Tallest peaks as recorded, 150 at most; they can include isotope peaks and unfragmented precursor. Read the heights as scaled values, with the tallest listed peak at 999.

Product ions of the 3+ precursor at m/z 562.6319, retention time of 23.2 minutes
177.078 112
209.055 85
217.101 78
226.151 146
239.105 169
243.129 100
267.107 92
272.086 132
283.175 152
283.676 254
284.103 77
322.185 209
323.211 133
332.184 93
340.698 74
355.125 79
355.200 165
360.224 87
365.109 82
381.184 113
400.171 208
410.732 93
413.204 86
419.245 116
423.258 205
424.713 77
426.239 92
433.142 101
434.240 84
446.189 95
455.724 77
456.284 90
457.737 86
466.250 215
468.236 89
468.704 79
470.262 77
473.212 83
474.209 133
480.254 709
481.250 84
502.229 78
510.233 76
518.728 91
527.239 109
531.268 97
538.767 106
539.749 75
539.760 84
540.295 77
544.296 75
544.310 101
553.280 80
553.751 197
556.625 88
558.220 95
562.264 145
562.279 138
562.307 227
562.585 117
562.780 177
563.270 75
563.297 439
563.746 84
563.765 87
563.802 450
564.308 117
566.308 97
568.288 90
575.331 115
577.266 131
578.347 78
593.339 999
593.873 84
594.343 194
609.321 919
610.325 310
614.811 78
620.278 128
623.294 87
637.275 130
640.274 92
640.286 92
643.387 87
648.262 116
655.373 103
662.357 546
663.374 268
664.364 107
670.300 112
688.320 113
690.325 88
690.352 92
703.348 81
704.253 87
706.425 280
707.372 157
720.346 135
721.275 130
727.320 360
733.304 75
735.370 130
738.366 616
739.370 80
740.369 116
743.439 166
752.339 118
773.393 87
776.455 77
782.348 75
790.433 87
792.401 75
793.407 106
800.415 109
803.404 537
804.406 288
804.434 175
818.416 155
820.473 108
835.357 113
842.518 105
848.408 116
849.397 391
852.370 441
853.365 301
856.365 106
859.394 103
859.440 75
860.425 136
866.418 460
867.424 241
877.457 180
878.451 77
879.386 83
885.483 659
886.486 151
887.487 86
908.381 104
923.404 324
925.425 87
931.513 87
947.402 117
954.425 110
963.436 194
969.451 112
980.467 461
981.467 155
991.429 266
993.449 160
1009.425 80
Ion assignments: 423.26 is y3 +YIK; 609.32 is y5 +GE; 738.37 is y6 +E; 866.42 is y7 +Q; 980.47 is y8 +N; 381.18 is b3 +HKD; 480.25 is b4 +V; 593.34 is b5 +I; 706.43 is b6 +I; 820.47 is b7 +N; 410.73 is b7++; 720.35 is y6-H2O; 848.41 is y7-H2O; 849.40 is y7-NH3; 424.71 is y7-H2O++; 963.44 is y8-NH3; 538.77 is y9-NH3++; 575.33 is b5-H2O; 931.51 is b8-NH3; 466.25 is b8-NH3++; 556.63 is precursor-H2O+++; 594.34 is b5 isotope; 610.33 is y5 isotope; 739.37 is y6 isotope; 867.42 is y7 isotope; 981.47 is y8 isotope
Sequence: HKDVIINQEGEYIK [99%]
Mods: none | Molecular formula: C75H120N20O24 | Theoretical neutral mass: 1684.8784 Da | Mass error: -2.7 ppm | Share of listed intensity explained: 30% | Cleavages seen: 8 of 13 | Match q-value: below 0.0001

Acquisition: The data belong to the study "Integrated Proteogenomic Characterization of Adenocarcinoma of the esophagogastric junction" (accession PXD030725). The sample analysed here came from Homo sapiens. Proteins were subjected to digestion with trypsin. For these measurements the instrument was autoflex.